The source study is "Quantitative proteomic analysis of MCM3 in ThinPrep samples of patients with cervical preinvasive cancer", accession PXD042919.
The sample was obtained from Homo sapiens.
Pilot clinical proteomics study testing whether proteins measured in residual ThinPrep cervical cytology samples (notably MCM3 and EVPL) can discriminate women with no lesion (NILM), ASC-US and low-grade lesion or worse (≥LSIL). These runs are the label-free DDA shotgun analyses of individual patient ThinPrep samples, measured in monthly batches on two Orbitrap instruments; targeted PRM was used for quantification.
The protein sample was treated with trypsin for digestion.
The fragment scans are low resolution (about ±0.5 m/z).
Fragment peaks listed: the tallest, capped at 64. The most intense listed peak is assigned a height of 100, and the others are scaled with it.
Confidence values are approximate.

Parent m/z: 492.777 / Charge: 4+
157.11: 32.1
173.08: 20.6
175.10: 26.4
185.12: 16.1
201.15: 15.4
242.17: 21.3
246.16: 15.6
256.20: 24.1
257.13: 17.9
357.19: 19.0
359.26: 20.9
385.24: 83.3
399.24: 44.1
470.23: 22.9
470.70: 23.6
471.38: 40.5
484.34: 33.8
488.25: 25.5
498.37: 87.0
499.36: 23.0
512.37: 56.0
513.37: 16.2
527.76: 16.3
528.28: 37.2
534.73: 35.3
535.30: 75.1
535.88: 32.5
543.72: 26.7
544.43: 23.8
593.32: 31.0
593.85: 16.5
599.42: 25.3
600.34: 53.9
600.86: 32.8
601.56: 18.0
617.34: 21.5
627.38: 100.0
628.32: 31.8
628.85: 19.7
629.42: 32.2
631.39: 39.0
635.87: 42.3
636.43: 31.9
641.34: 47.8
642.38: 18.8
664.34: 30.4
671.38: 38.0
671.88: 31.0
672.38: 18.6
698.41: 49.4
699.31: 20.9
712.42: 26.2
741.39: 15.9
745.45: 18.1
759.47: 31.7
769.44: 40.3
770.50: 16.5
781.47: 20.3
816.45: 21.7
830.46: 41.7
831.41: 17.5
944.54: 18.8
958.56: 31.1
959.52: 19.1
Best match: RVELEAALQQAKE[+14.0157]ELAR, probability 0.60; RVELEAALQQAK[+14.0157]EELAR, probability 0.15; RVELEAALQQAKEE[+14.0157]LAR, probability 0.05
The site of the modification is ambiguous.
Precursor neutral mass: 1967.079 Da
Fragment matches (best match):
| m/z | ion |
|---|---|
| 157.11 | y1-H2O |
| 175.10 | y1 |
| 246.16 | y2 |
| 256.20 | b2 |
| 359.26 | y3 |
| 385.24 | b3 |
| 488.25 | y4 |
| 498.37 | b4 |
| 499.36 | b4 isotope |
| 543.72 | y9^2 |
| 599.42 | a5 |
| 600.34 | y10^2 |
| 627.38 | b5 |
| 628.32 | b5 isotope |
| 631.39 | y5 |
| 635.87 | y11^2 |
| 671.38 | y12^2 |
| 698.41 | b6 |
| 699.31 | b6 isotope |
| 759.47 | y6 |
| 769.44 | b7 |
| 770.50 | b7 isotope |
| 830.46 | y7 |
| 831.41 | y7 isotope |
| 958.56 | y8 |
| 959.52 | y8 isotope |